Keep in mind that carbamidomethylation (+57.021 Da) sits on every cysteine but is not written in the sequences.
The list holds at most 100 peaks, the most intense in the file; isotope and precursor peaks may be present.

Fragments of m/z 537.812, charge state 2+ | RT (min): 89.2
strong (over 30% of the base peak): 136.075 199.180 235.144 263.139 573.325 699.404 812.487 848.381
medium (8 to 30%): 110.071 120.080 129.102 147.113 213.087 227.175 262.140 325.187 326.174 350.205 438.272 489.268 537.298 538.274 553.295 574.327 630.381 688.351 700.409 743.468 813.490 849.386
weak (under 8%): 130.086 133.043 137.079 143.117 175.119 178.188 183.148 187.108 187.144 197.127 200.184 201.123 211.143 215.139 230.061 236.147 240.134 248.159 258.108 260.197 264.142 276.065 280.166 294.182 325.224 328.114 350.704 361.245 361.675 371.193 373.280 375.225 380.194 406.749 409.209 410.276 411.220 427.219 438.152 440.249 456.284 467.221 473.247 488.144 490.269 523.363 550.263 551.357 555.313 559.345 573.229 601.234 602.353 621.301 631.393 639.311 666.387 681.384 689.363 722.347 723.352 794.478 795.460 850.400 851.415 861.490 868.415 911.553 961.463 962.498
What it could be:
1. YVLPLNIDK (prob. 0.99)
Calculated monoisotopic mass: 1073.6121 Da; Protein: Retinoid isomerohydrolase (RPE65, Q16518); Taxon: Homo sapiens; Observed mass: 1073.609 Da
Fragment annotation:
- 129.102: y1-H2O
- 130.086: y1-NH3
- 136.075: Imm-Y
- 137.079: Imm-Y+i
- 147.113: y1
- 183.148: LP-CO internal
- 211.143: LP internal
- 235.144: a2
- 236.147: a2+i
- 262.140: y2
- 263.139: b2
- 264.142: b2+i
- 325.187: PLN internal
- 350.205: y6^2
- 350.704: y6^2+i
- 375.225: y3
- 406.749: y7^2
- 438.272: LPLN internal
- 456.284: y8^2
- 489.268: y4
- 490.269: y4+i
- 553.295: PLNID internal
- 602.353: y5
- 699.404: y6
- 700.409: y6+i
- 794.478: y7-H2O
- 795.460: y7-NH3
- 812.487: y7
- 813.490: y7+i
- 911.553: y8
Looks chimeric with: ELHSTATQLAADLLK, 3+, precursor 537.63. Ions: y2 260.197, y3 373.280, b3 380.194, y5 559.345, y6 630.381, b6 639.311, y7 743.468, b8 868.415

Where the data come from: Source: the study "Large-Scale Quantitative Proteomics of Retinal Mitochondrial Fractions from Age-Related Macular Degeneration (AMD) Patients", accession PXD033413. Species of origin: Homo sapiens. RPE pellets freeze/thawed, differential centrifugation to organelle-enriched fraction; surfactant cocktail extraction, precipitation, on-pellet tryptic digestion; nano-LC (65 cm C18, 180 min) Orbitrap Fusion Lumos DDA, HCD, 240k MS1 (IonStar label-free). Sample conditions: material: retinal pigment epithelium, organelle-enriched fraction; clinical group: early AMD (Minnesota Grading System stage 2). Protease used: trypsin. Which instrument? Orbitrap Fusion Lumos.